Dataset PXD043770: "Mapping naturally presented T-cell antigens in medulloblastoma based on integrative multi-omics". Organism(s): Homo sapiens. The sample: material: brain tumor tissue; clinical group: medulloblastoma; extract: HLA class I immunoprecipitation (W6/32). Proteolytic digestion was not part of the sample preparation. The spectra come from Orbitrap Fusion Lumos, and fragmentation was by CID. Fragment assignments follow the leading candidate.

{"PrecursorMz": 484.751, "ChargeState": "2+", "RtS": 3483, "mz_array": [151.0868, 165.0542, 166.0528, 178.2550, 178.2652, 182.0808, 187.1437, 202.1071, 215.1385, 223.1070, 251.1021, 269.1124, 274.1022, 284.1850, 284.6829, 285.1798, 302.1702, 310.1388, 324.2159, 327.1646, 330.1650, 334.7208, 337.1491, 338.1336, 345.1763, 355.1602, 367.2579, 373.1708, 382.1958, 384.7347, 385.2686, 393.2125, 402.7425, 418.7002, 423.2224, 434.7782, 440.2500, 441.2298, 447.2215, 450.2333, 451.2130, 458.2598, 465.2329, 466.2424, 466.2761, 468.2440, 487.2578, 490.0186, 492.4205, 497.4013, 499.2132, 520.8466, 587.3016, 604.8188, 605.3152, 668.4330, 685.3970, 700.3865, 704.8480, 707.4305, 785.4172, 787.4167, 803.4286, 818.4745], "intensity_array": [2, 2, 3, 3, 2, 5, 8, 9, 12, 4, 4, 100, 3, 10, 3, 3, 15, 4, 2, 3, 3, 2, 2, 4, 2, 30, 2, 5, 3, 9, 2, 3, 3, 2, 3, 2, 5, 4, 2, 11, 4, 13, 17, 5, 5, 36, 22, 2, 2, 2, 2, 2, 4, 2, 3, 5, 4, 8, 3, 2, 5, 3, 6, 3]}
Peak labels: 182.08 = y1, 269.11 = y2, 382.20 = y3, 330.17 = b3, 587.30 = b6, 700.39 = b7, 787.42 = b8, 251.10 = y2-H2O, 465.23 = y4-H2O, 468.24 = b5-H2O, 302.17 = a3, 187.14 = TI-CO internal, 215.14 = TI internal, 274.10 = SEG internal, 373.17 = SEGV internal
Peptide call: LSEGVTISY
Confidence in the match: 70%
Alternative assignments: SELKELSY 25%